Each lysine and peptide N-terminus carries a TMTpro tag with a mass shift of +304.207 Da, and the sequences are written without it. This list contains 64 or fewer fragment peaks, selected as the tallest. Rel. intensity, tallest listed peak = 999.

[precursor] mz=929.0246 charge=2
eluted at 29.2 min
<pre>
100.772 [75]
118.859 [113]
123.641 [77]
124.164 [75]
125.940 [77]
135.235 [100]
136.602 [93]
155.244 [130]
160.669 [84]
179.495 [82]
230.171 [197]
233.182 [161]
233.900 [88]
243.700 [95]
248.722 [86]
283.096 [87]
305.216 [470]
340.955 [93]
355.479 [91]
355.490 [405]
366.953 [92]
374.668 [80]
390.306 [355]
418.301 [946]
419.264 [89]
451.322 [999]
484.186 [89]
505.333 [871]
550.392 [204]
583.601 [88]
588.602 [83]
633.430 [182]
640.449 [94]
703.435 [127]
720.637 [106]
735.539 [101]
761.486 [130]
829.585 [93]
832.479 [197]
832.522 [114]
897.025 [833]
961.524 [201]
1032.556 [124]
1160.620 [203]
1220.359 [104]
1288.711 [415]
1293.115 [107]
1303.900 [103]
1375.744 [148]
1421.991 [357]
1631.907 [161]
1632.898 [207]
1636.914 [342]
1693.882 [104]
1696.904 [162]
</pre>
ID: LSPTEEAQM(+15.99)VK
Estimated probability: 99%
Could also be: none found
Mods: oxidation on M9
Explained intensity: 58%
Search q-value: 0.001
Taxon: Mus musculus
Neutral mass: 1856.035 Da
Order not fixed by the main ion series: P3-T4
Labelled peaks: 305.216 tag ion, 390.306 a1, 418.301 b1, 451.322 y1, 505.333 b2, 550.392 y2, 633.430 y3-CH4SO, 703.435 b4, 761.486 y4-CH4SO, 832.479 b5, 832.522 y5-CH4SO, 897.025 prec-CH4SO++, 961.524 b6, 1032.556 b7, 1160.620 b8, 1288.711 y9-CH4SO, 1375.744 y10-CH4SO

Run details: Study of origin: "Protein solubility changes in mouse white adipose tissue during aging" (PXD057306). The analysed material came from Mus musculus. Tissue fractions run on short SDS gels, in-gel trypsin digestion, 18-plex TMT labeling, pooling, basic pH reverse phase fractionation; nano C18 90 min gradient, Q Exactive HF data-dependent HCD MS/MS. Experimental condition: run type: fraction series; material: white adipose tissue; fraction: basic pH reverse phase fraction 26. The protease here was trypsin. Fragmentation by HCD; spectra measured on Q Exactive HF.